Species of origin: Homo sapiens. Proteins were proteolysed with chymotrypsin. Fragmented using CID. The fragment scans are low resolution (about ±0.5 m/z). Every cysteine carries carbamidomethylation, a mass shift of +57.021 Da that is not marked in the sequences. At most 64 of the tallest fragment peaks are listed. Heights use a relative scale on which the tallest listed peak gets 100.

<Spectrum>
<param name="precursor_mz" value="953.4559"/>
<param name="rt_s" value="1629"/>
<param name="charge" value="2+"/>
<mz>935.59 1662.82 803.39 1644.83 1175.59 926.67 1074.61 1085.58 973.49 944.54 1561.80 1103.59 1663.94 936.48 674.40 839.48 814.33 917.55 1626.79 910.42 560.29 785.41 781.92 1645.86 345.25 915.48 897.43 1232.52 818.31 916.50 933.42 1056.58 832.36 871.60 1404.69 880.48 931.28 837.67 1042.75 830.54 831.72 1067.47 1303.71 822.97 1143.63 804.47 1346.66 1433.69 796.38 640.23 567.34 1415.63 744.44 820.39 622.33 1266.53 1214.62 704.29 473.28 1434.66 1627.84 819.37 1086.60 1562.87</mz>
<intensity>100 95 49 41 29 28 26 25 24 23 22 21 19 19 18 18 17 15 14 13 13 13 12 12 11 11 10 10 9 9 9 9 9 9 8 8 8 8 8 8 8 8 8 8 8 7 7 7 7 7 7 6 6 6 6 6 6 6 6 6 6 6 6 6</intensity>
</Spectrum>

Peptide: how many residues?
Length: 18 residues.

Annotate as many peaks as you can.
y3+ = 345.25, y4+ = 473.28, y5+ = 560.29, y6+ = 674.40, y14-H2O++ = 744.44, y7-H2O+ = 785.41, y7+ = 803.39, b8-H2O+ = 814.33, y16-H2O++ = 830.54, b8+ = 832.36, y16++ = 839.48, b9-H2O+ = 915.48, y8+ = 916.50, b9+ = 933.42, precursor-H2O++ = 944.54, y9+ = 973.49, y10-H2O+ = 1056.58, y10+ = 1074.61, b11-H2O+ = 1085.58, b11+ = 1103.59, y11+ = 1175.59, b12-H2O+ = 1214.62, b12+ = 1232.52, y12+ = 1303.71, b13+ = 1346.66, y13+ = 1404.69, b14-H2O+ = 1415.63, b14+ = 1433.69, b14+ isotope = 1434.66, b15+ = 1561.80, b16-H2O+ = 1644.83, b16-H2O+ isotope = 1645.86, b16+ = 1662.82, b16+ isotope = 1663.94

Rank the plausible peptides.
- EVDGTTQTTGIENSKTPQ (prob. 99%)

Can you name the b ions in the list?
b8, b9, b11, b12, b13, b14, b15 and b16.

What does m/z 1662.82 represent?
m/z 1662.82 corresponds to b16+, i.e. the first 16 residues (EVDGTTQTTGIENSKT), charge 1+.

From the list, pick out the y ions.
y3, y4, y5, y6, y7, y8, y9, y10, y11, y12, y13 and y16.

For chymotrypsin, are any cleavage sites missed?
The peptide contains none.